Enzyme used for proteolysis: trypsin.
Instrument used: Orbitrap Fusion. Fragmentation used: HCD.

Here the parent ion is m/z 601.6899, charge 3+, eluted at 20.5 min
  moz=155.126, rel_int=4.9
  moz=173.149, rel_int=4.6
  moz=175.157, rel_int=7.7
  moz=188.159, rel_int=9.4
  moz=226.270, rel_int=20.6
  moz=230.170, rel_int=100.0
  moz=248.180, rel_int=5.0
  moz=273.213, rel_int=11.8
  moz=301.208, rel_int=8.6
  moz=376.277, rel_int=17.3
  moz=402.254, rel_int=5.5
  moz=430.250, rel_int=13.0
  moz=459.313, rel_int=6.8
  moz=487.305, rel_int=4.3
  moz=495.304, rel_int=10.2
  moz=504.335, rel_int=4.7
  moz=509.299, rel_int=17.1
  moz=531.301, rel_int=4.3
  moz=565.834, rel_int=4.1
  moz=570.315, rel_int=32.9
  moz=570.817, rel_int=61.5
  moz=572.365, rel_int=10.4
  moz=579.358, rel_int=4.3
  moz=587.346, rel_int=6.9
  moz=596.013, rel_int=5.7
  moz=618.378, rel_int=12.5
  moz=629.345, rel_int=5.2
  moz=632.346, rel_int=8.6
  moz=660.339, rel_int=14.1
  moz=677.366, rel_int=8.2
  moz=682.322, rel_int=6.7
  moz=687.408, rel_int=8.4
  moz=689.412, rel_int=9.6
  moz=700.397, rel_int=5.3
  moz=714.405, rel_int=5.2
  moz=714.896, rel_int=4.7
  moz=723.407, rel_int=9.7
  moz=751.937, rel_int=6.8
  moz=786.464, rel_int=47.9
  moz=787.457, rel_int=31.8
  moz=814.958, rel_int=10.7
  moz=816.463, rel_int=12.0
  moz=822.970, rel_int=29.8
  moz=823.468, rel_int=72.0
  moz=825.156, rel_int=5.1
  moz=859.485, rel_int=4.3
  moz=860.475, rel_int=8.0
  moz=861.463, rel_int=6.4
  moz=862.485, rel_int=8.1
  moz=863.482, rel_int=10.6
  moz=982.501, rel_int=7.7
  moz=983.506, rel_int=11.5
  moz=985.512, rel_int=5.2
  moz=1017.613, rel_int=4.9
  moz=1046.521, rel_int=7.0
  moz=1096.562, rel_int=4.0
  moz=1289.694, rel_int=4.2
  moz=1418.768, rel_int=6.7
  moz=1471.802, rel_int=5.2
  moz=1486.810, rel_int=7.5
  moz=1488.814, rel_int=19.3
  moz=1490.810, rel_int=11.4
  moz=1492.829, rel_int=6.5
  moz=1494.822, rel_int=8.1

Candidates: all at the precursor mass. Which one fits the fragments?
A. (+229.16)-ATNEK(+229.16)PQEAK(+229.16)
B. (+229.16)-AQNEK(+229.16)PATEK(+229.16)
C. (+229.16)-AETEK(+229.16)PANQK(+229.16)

The answer is C. Number of matched b and y ions: 5 for A, 4 for B and 15 for C.

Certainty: 99%
Assigned peaks: intact tag = 230.170; y5+ = 786.464; y1+ = 376.277; b5++ = 509.299; b4+ = 660.339; b2+ = 430.250; y3+ = 618.378; a1+ = 273.213; y6++ = 572.365; y4+ = 689.412; b1+ = 301.208; a4+ = 632.346; y8++ = 687.408; y9++ = 751.937; precursor-NH3+++ = 596.013; a2+ = 402.254; b9++ = 714.405; b5+ = 1017.613; y2+ = 504.335; y2-NH3+ = 487.305; b3+ = 531.301